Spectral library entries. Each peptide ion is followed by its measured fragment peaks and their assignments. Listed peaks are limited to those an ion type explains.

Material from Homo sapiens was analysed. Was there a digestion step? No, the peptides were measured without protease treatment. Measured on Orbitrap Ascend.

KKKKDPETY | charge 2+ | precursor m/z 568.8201
1136.634: 100% = prec+
955.557: 13% = b8+
628.416: 7% = b5+
854.510: 6% = b7+
880.438: 4% = y7+
509.227: 4% = y4+
283.130: 3% = y2+
427.759: 3% = b7++
469.769: 3% = b8-NH3++
182.082: 2% = y1+
Probability: 0.99

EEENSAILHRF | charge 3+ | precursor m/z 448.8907
572.332: 100% = y4+
685.415: 99% = y5+
459.246: 69% = y3+
1068.556: 65% = y9-H2O+
843.488: 39% = y7+
241.082: 34% = b2-H2O+
1086.572: 33% = y9+
120.081: 24% = Imm-F
756.452: 23% = y6+
286.669: 17% = y4++
230.127: 16% = y3++
110.072: 15% = Imm-H
322.188: 14% = y2+
231.099: 12% = a2+
479.267: 12% = y8++
470.759: 12% = y8-NH3++
Probability: 0.99

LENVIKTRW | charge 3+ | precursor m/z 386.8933
703.425: 100% = y5+
590.341: 92% = y4+
1027.568: 66% = y8-H2O+
1045.580: 53% = y8+
916.537: 39% = y7+
462.247: 33% = y3+
226.083: 19% = internal EN-H2O
244.094: 18% = internal EN
215.140: 16% = a2+
802.495: 16% = y6+
343.162: 12% = internal ENV
243.136: 10% = b2+
Probability: 0.99